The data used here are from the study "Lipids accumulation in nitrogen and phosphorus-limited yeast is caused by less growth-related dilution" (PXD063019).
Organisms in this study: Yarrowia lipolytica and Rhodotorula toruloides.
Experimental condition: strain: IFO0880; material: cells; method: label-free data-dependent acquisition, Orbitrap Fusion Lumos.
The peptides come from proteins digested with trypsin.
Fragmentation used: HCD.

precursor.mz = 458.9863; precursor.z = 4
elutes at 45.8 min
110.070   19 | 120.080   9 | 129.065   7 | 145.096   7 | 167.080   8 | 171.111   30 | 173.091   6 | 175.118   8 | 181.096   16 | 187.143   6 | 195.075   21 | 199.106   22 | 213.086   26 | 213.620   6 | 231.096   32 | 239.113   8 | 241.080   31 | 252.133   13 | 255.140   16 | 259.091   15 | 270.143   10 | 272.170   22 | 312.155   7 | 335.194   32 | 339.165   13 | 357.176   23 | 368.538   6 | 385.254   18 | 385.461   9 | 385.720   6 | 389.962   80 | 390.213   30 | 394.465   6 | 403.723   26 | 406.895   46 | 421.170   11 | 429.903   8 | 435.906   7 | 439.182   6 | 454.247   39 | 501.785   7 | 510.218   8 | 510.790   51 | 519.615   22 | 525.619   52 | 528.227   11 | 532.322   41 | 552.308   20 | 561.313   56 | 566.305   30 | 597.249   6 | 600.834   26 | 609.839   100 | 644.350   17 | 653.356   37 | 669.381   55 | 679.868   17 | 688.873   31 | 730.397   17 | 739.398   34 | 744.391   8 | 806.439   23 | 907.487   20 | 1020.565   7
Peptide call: EEPTASPTLTHHFLPR - high
PTMs: none
Precursor error: -3.1 ppm
Bonds covered: 14 of 15
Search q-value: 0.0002
Protein's organism: Rhodotorula toruloides
Peak annotations:
110.070   19 = immonium H | 120.080   9 = immonium F | 129.065   7 = unknown | 145.096   7 = int. TA-CO | 167.080   8 = unknown | 171.111   30 = int. PT-CO | 173.091   6 = int. TA | 175.118   8 = y1 | 181.096   16 = int. PT-H2O | 187.143   6 = unknown | 195.075   21 = unknown | 199.106   22 = int. PT | 213.086   26 = unknown | 213.620   6 = unknown | 231.096   32 = a2 | 239.113   8 = int. TH | 241.080   31 = b2-H2O | 252.133   13 = int. PTA-H2O | 255.140   16 = unknown | 259.091   15 = b2 | 270.143   10 = int. PTA | 272.170   22 = y2 | 312.155   7 = unknown | 335.194   32 = y5²⁺ | 339.165   13 = unknown | 357.176   23 = int. PTAS | 368.538   6 = unknown | 385.254   18 = y3 | 385.461   9 = unknown | 385.720   6 = unknown | 389.962   80 = unknown | 390.213   30 = unknown | 394.465   6 = y14⁴⁺ | 403.723   26 = y6²⁺ | 406.895   46 = y10³⁺ | 421.170   11 = unknown | 429.903   8 = unknown | 435.906   7 = y11³⁺ | 439.182   6 = b4-H2O | 454.247   39 = y7²⁺ | 501.785   7 = y8-H2O²⁺ | 510.218   8 = b5-H2O | 510.790   51 = y8²⁺ | 519.615   22 = unknown | 525.619   52 = y14³⁺ | 528.227   11 = b5 | 532.322   41 = y4 | 552.308   20 = y9-H2O²⁺ | 561.313   56 = y9²⁺ | 566.305   30 = unknown | 597.249   6 = b6-H2O | 600.834   26 = y10-H2O²⁺ | 609.839   100 = y10²⁺ | 644.350   17 = y11-H2O²⁺ | 653.356   37 = y11²⁺ | 669.381   55 = y5 | 679.868   17 = y12-H2O²⁺ | 688.873   31 = y12²⁺ | 730.397   17 = y13-H2O²⁺ | 739.398   34 = y13²⁺ | 744.391   8 = unknown | 806.439   23 = y6 | 907.487   20 = y7 | 1020.565   7 = y8